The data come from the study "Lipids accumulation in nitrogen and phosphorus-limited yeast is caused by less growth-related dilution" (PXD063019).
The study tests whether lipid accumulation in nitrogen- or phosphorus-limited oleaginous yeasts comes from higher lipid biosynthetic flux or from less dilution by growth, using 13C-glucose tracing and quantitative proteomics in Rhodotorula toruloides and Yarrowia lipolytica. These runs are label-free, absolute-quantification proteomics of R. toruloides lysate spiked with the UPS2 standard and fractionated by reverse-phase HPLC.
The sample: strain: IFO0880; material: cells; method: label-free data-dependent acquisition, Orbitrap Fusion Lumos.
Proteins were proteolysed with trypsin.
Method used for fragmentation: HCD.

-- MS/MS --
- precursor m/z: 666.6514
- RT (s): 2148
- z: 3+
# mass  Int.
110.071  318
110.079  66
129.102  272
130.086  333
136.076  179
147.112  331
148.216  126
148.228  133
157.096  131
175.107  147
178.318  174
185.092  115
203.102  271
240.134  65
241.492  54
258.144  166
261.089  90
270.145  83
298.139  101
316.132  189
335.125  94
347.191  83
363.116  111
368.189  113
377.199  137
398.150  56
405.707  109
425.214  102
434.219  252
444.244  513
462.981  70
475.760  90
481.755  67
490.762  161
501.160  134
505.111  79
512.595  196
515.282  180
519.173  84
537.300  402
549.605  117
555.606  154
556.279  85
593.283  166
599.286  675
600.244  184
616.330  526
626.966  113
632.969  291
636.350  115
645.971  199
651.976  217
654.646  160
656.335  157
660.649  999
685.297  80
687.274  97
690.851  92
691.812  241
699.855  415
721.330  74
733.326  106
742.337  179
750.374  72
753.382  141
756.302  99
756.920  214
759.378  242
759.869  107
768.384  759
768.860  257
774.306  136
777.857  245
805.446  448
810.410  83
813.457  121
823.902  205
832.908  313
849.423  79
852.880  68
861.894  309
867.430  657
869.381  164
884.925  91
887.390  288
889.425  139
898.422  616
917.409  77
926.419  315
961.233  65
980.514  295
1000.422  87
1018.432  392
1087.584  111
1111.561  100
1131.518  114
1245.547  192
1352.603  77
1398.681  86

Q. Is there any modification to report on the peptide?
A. Nope.

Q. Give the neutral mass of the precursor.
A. The m/z less the proton mass (1.00728), all multiplied by 3, is 1996.932 Da.

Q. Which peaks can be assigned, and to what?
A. y1 +K at 147.112; y3 +AE at 347.191; y4 +P at 444.244; y5 +A at 515.282; y5^2 at 258.144; y6 +T at 616.330; y7 +H at 753.382; y7^2 at 377.199; y8 +G at 810.410; y8^2 at 405.707; y9 +G at 867.430; y9^2 at 434.219; y10 +L at 980.514; y10^2 at 490.762; y11 +M at 1111.561; y11^2 at 556.279; y13^2 +SL at 656.335; y14^2 +S at 699.855; y15^2 +H at 768.384; y16^2 +E at 832.908; y16^3 at 555.606; y17^2 +M at 898.422; y17^3 at 599.286; y18^3 +T at 632.969; b2 +TT at 203.102; b5 +MEH at 600.244; b6 +S at 687.274; b7 +S at 774.306; b8 +L at 887.390; b9 +M at 1018.432; b10 +L at 1131.518; b12 +GG at 1245.547; b13^2 +H at 691.812; b14^2 +T at 742.337; b15^2 +A at 777.857; b17^2 +PA at 861.894; b18^2 +E at 926.419; y1-18 at 129.102; y1-17 at 130.086; y7-18^2 at 368.189; y9-18 at 849.423; y9-18^2 at 425.214; y10-18^2 at 481.755; y14-18^2 at 690.851; y15-18^2 at 759.378; y15-17^2 at 759.869; y16-18^2 at 823.902; y17-18^2 at 889.425; b2-18 at 185.092; b3-18 at 316.132; b7-18 at 756.302; b8-18 at 869.381; b9-18 at 1000.422; b14-18^2 at 733.326; b18-18^2 at 917.409; a2 at 175.107; parent-18^3 at 660.649; int. APA at 240.134; int. ME at 261.089; int. TAP at 270.145; int. PAE at 298.139; int. MEH at 398.150; immonium H at 110.071

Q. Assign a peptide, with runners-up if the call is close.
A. TTMEHSSLMLGGHTAPAEK 99%